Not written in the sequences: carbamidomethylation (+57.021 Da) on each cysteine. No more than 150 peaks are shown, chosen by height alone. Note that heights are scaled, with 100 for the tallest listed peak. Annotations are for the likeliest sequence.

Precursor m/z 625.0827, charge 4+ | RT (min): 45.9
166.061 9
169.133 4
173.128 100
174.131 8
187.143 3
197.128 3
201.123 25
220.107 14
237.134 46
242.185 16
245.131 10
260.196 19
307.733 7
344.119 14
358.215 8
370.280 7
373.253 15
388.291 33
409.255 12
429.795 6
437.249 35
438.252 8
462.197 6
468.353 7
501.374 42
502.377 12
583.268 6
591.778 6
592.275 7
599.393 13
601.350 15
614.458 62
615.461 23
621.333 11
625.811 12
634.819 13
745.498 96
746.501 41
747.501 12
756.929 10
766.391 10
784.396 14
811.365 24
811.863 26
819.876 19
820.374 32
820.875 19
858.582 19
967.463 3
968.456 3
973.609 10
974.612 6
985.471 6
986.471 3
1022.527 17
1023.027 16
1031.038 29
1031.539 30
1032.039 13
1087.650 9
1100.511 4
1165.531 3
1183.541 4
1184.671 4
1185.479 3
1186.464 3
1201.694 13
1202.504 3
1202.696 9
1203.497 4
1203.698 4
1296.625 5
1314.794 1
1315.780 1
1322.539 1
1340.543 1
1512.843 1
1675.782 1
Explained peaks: 173.128 -> a2, 174.131 -> a2 iso1, 201.123 -> b2, 237.134 -> int VH, 242.185 -> y2-H2O, 245.131 -> int IM, 260.196 -> y2, 307.733 -> y5²⁺, 344.119 -> int NND, 358.215 -> int IML, 370.280 -> y3-H2O, 373.253 -> y6²⁺, 388.291 -> y3, 409.255 -> a4, 429.795 -> y7²⁺, 437.249 -> b4, 438.252 -> b4 iso1, 462.197 -> int PSYN, 468.353 -> int LIKL, 501.374 -> y4, 502.377 -> y4 iso1, 583.268 -> b11-H2O²⁺, 592.275 -> b11²⁺, 601.350 -> y10²⁺, 614.458 -> y5, 615.461 -> y5 iso1, 621.333 -> b6, 745.498 -> y6, 746.501 -> y6 iso1, 747.501 -> y6 iso2, 756.929 -> y13²⁺, 784.396 -> b7, 811.365 -> b15-H2O²⁺, 811.863 -> b15-H2O²⁺ iso1, 820.374 -> b15²⁺, 820.875 -> b15²⁺ iso1, 858.582 -> y7, 967.463 -> b9-H2O, 973.609 -> y8, 974.612 -> y8 iso1, 985.471 -> b9, 986.471 -> b9 iso1, 1022.527 -> y18-NH3²⁺, 1023.027 -> y18-NH3²⁺ iso1, 1031.038 -> y18²⁺, 1031.539 -> y18²⁺ iso1, 1032.039 -> y18²⁺ iso2, 1087.650 -> y9, 1165.531 -> b11-H2O, 1183.541 -> b11, 1184.671 -> y10-NH3, 1201.694 -> y10, 1202.696 -> y10 iso1, 1203.698 -> y10 iso2, 1296.625 -> b12, 1512.843 -> y13
Rank 1: SIVHPSYNSN(-nh3)TLNNDIMLIKLK (moderate, 75%); else none of these (very low, 25%)

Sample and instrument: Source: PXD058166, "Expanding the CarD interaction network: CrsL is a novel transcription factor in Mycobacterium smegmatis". The sample was sourced from Mycolicibacterium smegmatis. Conditions of this sample: material: cells; genotype: ApeB-FLAG; treatment: anhydrotetracycline induction; dose: 10 ng/mL anhydrotetracycline; time: stationary phase (24 h); medium: Middlebrook 7H9 with 0.2% glycerol and 0.05% Tween 80; extract: anti-FLAG immunoprecipitation eluate. Enzymatic digestion was performed using trypsin. Note that the data were acquired on Orbitrap Fusion Lumos with HCD fragmentation.